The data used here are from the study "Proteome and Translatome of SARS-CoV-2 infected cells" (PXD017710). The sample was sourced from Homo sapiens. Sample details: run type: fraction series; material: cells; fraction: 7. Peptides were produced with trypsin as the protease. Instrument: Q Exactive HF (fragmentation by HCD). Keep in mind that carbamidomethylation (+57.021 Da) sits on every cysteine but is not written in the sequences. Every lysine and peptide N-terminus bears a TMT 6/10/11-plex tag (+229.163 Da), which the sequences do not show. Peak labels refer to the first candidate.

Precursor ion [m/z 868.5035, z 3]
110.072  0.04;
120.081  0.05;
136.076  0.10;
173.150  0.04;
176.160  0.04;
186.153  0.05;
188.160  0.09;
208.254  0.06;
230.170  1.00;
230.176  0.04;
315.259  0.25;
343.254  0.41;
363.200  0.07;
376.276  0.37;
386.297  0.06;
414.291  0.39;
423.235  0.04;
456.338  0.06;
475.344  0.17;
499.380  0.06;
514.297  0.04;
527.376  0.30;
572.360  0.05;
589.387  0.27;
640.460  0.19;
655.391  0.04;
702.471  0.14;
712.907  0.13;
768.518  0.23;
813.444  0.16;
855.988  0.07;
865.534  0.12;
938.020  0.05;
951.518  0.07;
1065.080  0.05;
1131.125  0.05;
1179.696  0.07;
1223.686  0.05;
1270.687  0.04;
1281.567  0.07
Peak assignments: 136.076: Y immonium; 230.170: cleaved tag; 315.259: a(1); 343.254: b(1); 376.276: y(1); 386.297: a(2); 414.291: b(2); 475.344: y(2); 499.380: a(3); 527.376: b(3); 572.360: y(3)-NH3; 589.387: y(3); 640.460: b(4); 655.391: b(10)²⁺; 702.471: y(4); 712.907: b(11)²⁺; 768.518: b(5); 813.444: b(13)²⁺; 865.534: y(5); 951.518: b(15)²⁺; 1065.080: b(17)²⁺; 1131.125: y(18)²⁺; 1179.696: y(8)
Peptide: LAILQVGNRDDSNLYINVK
Est. probability: 99%
Molecular formula: C110[13C]8H197N29[15N]2O34; Precursor error: +1.5 ppm; Intensity explained: 84%; Protein: C-1-tetrahydrofolate synthase, cytoplasmic (MTHFD1, P11586); Location: 38-56; Neutral mass: 2602.489 Da